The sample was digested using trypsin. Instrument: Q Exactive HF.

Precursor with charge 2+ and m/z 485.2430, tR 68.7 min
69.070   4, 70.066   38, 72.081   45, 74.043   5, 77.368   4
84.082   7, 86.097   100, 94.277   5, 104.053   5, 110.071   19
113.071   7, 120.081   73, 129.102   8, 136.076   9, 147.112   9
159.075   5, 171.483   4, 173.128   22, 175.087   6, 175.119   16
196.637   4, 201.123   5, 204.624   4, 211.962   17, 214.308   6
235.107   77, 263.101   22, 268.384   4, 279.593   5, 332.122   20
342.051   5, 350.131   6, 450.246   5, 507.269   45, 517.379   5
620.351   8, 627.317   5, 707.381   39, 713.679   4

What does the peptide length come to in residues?
9 residues.

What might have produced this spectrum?
* DFSLGGFAR, 0.99

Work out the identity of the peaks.
86.10 (immonium L/I), 120.08 (immonium F), 173.13 (SL-CO internal), 175.12 (y1), 201.12 (SL internal), 235.11 (a2), 263.10 (b2), 332.12 (b3-H2O), 350.13 (b3), 450.25 (y4), 507.27 (y5), 620.35 (y6), 707.38 (y7)